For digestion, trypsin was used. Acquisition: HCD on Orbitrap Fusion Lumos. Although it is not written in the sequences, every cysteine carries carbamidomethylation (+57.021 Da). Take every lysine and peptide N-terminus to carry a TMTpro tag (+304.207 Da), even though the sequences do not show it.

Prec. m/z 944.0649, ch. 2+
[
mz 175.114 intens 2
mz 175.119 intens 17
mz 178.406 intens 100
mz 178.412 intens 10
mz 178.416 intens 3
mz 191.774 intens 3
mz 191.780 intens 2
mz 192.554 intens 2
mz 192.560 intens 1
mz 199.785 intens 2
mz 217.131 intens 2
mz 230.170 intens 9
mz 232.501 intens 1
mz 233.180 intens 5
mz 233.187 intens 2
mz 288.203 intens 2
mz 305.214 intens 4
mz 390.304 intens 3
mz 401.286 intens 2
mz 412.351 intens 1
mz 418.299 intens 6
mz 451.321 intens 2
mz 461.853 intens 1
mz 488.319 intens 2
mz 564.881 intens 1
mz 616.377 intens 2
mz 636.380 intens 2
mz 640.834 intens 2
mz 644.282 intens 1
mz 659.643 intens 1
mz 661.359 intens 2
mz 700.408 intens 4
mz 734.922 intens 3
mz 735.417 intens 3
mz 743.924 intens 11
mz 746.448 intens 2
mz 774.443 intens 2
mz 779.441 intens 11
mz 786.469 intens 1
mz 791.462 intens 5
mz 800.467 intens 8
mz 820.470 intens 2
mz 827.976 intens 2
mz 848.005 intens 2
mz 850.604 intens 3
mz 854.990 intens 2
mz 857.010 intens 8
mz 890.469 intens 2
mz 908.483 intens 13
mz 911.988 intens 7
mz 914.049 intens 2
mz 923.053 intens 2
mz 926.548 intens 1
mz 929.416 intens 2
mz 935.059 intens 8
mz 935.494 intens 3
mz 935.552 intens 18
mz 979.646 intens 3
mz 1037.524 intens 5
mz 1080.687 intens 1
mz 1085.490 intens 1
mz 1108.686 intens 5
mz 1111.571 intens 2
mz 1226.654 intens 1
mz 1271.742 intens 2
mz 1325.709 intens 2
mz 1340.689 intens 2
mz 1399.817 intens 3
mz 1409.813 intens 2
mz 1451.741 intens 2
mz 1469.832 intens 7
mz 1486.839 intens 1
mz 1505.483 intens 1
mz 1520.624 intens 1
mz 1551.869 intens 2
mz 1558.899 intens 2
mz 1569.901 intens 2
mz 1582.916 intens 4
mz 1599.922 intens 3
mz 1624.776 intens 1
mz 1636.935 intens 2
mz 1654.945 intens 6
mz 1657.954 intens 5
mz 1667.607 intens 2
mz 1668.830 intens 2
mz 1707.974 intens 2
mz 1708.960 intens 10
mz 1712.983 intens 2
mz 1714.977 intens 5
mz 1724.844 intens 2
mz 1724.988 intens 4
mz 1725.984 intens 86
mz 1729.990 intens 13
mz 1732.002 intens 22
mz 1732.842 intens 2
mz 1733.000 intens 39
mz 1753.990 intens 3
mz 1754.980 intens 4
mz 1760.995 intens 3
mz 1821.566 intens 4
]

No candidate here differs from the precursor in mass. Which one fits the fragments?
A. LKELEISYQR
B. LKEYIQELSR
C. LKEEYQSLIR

Chosen: C (LKEEYQSLIR). How many b and y ions does each candidate match? 10 for A, 10 for B and 23 for C.

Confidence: high, 99%
Assignments:
  935.552 p-NH3²⁺
  175.119 y1
  908.483 y7
  779.441 y6
  743.924 b7²⁺
  935.059 p-H2O²⁺
  857.010 b9²⁺
  800.467 b8²⁺
  1469.832 y9
  418.299 b1
  1037.524 y8
  791.462 b8-H2O²⁺
  1108.686 b4
  305.214 intact tag
  700.408 b6²⁺
  735.417 y9²⁺
  1599.922 b8
  734.922 b7-H2O²⁺
  979.646 b3
  1399.817 b6
  390.304 a1
  850.604 b2
  288.203 y2
  890.469 y7-H2O
  616.377 y5
  488.319 y4
  1271.742 b5
  848.005 b9-H2O²⁺
  636.380 b5²⁺
  401.286 y3
  1486.839 b7
  1080.687 a4